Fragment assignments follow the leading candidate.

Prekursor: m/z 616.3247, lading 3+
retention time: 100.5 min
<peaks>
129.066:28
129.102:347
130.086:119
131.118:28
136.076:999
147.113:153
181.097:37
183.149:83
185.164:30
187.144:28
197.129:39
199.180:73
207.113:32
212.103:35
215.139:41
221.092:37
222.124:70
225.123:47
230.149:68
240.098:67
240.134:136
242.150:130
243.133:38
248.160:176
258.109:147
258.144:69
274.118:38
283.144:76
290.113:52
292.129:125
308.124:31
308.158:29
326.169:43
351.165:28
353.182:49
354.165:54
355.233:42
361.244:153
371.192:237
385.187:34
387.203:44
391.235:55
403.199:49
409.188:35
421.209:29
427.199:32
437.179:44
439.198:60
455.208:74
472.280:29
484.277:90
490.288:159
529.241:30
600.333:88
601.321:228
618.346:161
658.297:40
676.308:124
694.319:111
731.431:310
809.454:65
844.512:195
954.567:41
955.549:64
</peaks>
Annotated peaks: 147.113 y(1); 248.160 y(2); 361.244 y(3); 490.288 y(4); 618.346 y(5); 731.431 y(6); 844.512 y(7); 258.144 b(2); 421.209 b(3); 129.102 y(1)-18; 130.086 y(1)-17; 472.280 y(4)-18; 600.333 y(5)-18; 601.321 y(5)-17; 954.567 y(8)-18; 955.549 y(8)-17; 240.134 b(2)-18; 403.199 b(3)-18; 694.319 b(6)-18; 230.149 a(2); 187.144 internal-LT-28; 197.129 internal-LT-18; 215.139 internal-LT; 221.092 internal-YG; 225.123 internal-EL-18; 240.098 internal-QE-18; 242.150 internal-QL; 243.133 internal-EL; 258.109 internal-QE; 290.113 internal-YGS-18; 292.129 internal-YQ; 308.124 internal-YGS; 353.182 internal-IQE-18; 355.233 internal-QLI; 371.192 internal-IQE; 439.198 internal-FYQ; 484.277 internal-LIQE; 136.076 Y immonium
Proposed sequence: EKYGSFYQLIQELTK (confident, 99%)
Molecular formula: C86H131N19O26 | Error: +0.5 ppm | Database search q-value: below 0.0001 | Protein match: Ribonucleoside-diphosphate reductase (BG04_1875, A0A0B6AI11) | Protein's organism: Priestia megaterium | Measured neutral mass: 1845.952 Da | Residues the ladder does not order: E1-K2, G4-Q8

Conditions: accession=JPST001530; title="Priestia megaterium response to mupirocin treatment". Sample organism: Priestia megaterium NBRC 15308 = ATCC 14581. Sample details: strain: NBRC 15308 (ATCC 14581). Enzyme: trypsin. Spectra were acquired on Q Exactive.